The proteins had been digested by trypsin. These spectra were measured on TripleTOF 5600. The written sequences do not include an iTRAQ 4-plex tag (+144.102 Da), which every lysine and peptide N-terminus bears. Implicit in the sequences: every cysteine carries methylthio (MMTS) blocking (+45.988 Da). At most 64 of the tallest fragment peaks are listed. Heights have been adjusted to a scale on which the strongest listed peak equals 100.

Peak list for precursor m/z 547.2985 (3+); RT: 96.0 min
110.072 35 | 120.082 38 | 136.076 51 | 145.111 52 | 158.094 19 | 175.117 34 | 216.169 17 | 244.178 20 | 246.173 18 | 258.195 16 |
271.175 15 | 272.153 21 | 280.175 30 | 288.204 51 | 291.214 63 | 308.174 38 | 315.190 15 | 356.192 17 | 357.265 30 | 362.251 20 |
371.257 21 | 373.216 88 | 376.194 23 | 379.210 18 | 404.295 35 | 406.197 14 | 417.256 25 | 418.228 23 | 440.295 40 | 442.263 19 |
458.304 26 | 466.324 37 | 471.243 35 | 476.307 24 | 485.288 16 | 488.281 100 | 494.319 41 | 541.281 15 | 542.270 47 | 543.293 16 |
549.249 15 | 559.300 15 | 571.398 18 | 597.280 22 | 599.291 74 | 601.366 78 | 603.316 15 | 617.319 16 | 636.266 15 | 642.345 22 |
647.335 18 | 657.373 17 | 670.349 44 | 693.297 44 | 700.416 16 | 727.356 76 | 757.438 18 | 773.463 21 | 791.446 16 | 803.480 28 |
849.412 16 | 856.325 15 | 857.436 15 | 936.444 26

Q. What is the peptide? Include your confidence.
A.
1. VLHPLSFVDDPTR (confidence 0.99)

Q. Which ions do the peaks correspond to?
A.
373.216 → y(3)
494.319 → b(3)
120.082 → imm. F
466.324 → a(3)
110.072 → imm. H
175.117 → y(1)
357.265 → b(2)
936.444 → y(8)
476.307 → b(3)-H2O
244.178 → b(1)
158.094 → y(1)-NH3
356.192 → y(3)-NH3
849.412 → y(7)

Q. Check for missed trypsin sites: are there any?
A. Missed cleavages: none.

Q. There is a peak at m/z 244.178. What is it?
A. You are looking at b(1) at m/z 244.178, which corresponds to the first residue (V), charge 1+.

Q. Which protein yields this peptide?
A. CCA tRNA nucleotidyltransferase (DN052_00570, A0A2W1K433), residues 183 to 195.

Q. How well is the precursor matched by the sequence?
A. theoretical_mz=547.3023; error=-7.0 ppm.